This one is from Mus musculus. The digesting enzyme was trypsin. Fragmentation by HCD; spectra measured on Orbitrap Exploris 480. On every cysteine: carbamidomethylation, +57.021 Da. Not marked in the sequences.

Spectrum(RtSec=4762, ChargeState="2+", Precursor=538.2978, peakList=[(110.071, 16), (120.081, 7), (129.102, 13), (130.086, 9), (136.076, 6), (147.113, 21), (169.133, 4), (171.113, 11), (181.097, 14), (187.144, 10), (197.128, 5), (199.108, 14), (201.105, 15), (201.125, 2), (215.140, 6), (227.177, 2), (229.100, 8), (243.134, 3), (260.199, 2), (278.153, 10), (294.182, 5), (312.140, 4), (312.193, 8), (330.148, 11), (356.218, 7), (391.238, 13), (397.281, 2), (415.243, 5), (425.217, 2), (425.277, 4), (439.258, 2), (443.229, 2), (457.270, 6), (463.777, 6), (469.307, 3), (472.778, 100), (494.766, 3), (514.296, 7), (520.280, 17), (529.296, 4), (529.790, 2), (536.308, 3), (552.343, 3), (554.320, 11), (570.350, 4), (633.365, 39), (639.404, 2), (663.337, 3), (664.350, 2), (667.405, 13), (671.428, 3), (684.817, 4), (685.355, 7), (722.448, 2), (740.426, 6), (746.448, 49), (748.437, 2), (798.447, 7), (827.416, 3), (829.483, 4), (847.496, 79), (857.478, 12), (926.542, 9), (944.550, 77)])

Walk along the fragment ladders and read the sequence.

The precursor at m/z 538.2978 with charge 2+ has a neutral mass of 1074.581 Da.

y ions read from the C-terminal end; the starting point is water plus a proton (19.018):
y1 147.113: +128.095 = K
y2 278.153: +131.040 = M
y3 391.238: +113.085 = L/I
y4 520.280: +129.042 = E
y5 633.365: +113.085 = L/I
y6 746.448: +113.083 = L/I
y7 847.496: +101.048 = T
y8 944.550: +97.054 = P
Interval from the last y ion to the full peptide (MH+): 131.04 = M

The b series goes from the N-terminus, and its starting value is a proton (1.007):
b2 229.100: +228.093 = possibly D + L/I, or E + V, or M + P, or N + N (order not shown)
b3 330.148: +101.048 = T
b4 443.229: +113.081 = L/I
b6 685.355: +242.126 = possibly E + L/I, or K + N (order not shown)
b7 798.447: +113.092 = L/I
Difference between MH+ less water and the last b ion: 259.13 = possibly K + M (order not shown)

Calculated mass 1074.582 Da; matched peptide MPTLIELMK. Telling L from I takes more than these masses.

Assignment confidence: 0.99
Fragment assignments: 129.102 y1-H2O+, 130.086 y1-NH3+, 147.113 y1+, 171.113 PT-CO internal, 181.097 PT-H2O internal, 187.144 TL-CO internal, 197.128 TL-H2O internal, 199.108 PT internal, 201.105 a2+, 215.140 TL internal, 227.177 LI internal, 229.100 b2+, 243.134 IE internal, 278.153 y2+, 294.182 PTL-H2O internal, 312.140 b3-H2O+, 312.193 PTL internal, 330.148 b3+, 356.218 LIE internal, 391.238 y3+, 415.243 y7-H2O++, 425.277 PTLI internal, 443.229 b4+, 457.270 TLIE internal, 463.777 y8-H2O++, 472.778 y8++, 520.280 y4+, 529.296 precursor-H2O++, 529.790 precursor-NH3++, 554.320 PTLIE internal, 633.365 y5+, 667.405 PTLIEL internal, 685.355 b6+, 746.448 y6+, 798.447 b7+, 829.483 y7-H2O+, 847.496 y7+, 926.542 y8-H2O+, 944.550 y8+